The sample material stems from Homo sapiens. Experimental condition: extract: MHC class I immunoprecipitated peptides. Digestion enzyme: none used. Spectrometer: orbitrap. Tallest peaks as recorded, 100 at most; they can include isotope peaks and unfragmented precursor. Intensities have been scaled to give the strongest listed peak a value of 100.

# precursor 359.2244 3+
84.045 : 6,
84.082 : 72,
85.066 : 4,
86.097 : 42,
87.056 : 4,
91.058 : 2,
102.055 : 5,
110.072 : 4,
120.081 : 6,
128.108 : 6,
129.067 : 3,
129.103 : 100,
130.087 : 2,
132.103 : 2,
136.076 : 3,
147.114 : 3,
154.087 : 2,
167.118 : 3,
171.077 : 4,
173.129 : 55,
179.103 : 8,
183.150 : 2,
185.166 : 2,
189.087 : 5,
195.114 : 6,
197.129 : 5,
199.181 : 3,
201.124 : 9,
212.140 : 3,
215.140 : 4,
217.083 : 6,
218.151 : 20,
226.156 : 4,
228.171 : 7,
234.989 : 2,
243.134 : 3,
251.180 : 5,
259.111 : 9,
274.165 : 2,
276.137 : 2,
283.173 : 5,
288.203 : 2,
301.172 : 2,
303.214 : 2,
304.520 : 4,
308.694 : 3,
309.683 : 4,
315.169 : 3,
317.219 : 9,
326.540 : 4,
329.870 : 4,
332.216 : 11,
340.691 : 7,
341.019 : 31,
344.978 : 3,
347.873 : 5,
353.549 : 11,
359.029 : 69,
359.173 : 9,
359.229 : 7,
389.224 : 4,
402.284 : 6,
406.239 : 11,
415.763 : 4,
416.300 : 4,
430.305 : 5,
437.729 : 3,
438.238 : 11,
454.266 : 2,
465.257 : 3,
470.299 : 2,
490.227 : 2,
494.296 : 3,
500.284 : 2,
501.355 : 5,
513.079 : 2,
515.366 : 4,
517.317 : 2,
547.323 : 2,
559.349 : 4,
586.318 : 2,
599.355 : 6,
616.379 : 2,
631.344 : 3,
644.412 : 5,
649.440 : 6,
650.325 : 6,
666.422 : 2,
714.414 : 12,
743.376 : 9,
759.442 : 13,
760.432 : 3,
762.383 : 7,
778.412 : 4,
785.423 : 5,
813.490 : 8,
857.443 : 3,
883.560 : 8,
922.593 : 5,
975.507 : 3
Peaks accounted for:
ion	m/z
y2	218.151
y3	317.219
y4	430.305
y5	559.349
b2	276.137
b3	389.224
b3^2+	195.114
b4	517.317
b6	759.442
y2-NH3	201.124
y8-CH4SO	883.560
b2-CH4SO	212.140
b2-NH3	259.111
b4-NH3	500.284
b5-NH3^2+	315.169
precursor-NH3^3+	353.549
immonium E-H2O	84.045
immonium K-NH3	84.082
immonium L/I	86.097
immonium E	102.055
Best candidate: KM(ox)LKEIVKA - 99%
Formula: C48H90N12O13S; Calculated mass: 1074.6471 Da; Precursor error: +4.0 ppm; Cleavages seen: 6 of 8; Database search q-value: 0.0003; Protein's organism: Homo sapiens; Measured neutral mass: 1074.651 Da; Residues whose order the peaks leave open: K1-M2, K8-A9